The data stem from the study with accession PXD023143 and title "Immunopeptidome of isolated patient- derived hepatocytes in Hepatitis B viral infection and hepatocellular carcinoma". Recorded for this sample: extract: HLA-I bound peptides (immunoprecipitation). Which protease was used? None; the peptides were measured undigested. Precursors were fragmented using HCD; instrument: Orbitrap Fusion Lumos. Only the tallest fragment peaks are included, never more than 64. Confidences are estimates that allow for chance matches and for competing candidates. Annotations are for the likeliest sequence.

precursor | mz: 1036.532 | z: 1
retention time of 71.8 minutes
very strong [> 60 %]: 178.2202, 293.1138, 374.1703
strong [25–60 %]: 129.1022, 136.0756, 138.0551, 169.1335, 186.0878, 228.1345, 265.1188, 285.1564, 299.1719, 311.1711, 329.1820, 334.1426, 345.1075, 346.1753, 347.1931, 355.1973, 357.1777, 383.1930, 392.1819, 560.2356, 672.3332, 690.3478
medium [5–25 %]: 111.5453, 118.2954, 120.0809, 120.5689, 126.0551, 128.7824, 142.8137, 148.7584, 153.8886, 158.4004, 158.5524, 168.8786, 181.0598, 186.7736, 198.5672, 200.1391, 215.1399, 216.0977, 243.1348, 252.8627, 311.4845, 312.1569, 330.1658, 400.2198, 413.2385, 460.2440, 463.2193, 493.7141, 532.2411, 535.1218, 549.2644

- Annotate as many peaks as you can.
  {"y3": 347.19, "b2": 293.11, "b3": 392.18, "b4": 463.22, "b6": 690.35, "y2-H2O": 228.13, "y3-H2O": 329.18, "b5-NH3": 560.24, "b6-H2O": 672.33, "a2": 265.12, "internal VAN": 285.16, "internal ANL": 299.17, "internal ANLT": 400.22, "immonium Y": 136.08}

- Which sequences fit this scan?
  EYVANLTNL
Confidence: 0.98

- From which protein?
  SWI/SNF-related matrix-associated actin-dependent regulator of chromatin subfamily A member 2 (SMARCA2, P51531), residues 535 to 543.